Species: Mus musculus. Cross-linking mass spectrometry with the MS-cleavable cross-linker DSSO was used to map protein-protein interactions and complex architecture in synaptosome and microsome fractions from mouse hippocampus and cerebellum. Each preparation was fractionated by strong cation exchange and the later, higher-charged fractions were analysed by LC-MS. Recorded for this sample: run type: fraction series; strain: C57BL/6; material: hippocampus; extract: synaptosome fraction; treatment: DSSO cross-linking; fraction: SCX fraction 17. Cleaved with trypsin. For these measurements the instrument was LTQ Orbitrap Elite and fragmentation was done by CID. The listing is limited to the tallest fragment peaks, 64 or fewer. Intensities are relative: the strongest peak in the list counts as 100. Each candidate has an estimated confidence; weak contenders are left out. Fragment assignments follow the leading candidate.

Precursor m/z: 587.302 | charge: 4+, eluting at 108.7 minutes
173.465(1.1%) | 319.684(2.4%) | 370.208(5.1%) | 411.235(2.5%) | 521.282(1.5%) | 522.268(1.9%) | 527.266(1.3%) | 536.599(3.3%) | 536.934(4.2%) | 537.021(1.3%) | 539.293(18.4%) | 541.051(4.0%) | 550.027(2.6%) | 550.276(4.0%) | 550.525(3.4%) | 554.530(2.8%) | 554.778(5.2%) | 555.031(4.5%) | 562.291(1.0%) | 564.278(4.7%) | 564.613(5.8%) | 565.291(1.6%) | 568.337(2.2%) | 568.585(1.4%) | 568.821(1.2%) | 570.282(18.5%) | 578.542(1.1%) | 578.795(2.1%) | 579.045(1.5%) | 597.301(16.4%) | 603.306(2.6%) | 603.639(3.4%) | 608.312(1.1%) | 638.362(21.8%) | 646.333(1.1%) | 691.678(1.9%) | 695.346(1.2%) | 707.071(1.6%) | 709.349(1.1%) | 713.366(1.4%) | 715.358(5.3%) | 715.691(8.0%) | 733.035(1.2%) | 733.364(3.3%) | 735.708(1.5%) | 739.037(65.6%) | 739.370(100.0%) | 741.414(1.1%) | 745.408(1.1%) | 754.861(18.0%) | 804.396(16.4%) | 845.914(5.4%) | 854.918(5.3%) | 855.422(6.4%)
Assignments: 319.684 [y6++] | 370.208 [y7++] | 411.235 [y4] | 522.268 [y5-NH3] | 536.599 [b14+++] | 536.934 [b14+++ M+1] | 539.293 [y5] | 570.282 [b15+++] | 603.306 [b16+++] | 603.639 [b16+++ M+1] | 638.362 [y6] | 691.678 [b18+++] | 715.358 [b19+++] | 715.691 [b19+++ M+1] | 739.037 [b20+++] | 739.370 [b20+++ M+1] | 754.861 [b13++] | 804.396 [b14++] | 845.914 [b15-H2O++] | 854.918 [b15++] | 855.422 [b15++ M+1]
Proposed peptide: LMDLLDRHVEDGNVTVQHAAL
Chance of being right: 0.90
PTMs: none; Molecular formula: C100H164N30O33S; Bond coverage: 8 of 20; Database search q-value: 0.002